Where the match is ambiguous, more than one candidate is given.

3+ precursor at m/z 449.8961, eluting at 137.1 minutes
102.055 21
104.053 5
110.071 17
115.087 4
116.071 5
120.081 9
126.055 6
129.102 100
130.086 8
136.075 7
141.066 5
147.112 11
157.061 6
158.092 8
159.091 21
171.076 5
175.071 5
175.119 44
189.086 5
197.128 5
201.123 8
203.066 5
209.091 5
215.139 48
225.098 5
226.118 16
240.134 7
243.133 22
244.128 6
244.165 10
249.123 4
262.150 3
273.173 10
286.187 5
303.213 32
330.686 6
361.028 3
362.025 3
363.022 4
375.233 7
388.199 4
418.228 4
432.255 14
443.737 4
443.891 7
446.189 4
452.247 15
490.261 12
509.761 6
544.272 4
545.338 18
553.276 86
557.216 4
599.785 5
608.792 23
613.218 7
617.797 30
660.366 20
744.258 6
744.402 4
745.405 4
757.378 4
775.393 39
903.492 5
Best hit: LESDKDDLEKR
Est. probability: 0.99
Also possible: none close
Formula: C55H94N16O23 | Backbone bonds with an ion: 10 of 10 | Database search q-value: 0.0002 | Precursor neutral mass: 1346.666 Da
Explained peaks: imm(E) 102.055, y1-NH3+ 158.092, int SD-CO 175.071, y1+ 175.119, int SD 203.066, a2+ 215.139, b2+ 243.133, int DK 244.128, y4++ 273.173, y2-NH3+ 286.187, y2+ 303.213, y5++ 330.686, y6++ 388.199, y3+ 432.255, y7-NH3++ 443.737, precursor-H2O+++ 443.891, int SDKD 446.189, y7++ 452.247, y8++ 509.761, y9-H2O++ 544.272, y4+ 545.338, y9++ 553.276, y10-H2O++ 608.792, y10++ 617.797, y5+ 660.366, y6-H2O+ 757.378, y6+ 775.393, y7+ 903.492

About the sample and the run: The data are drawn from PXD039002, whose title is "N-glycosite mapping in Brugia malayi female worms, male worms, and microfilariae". The sample was obtained from Brugia malayi. Sample details: material: whole worms; time: adult male; treatment: PNGase F deglycosylation in 18O water; extract: total tryptic peptides (no enrichment). Digested with trypsin. These spectra were measured on Q Exactive.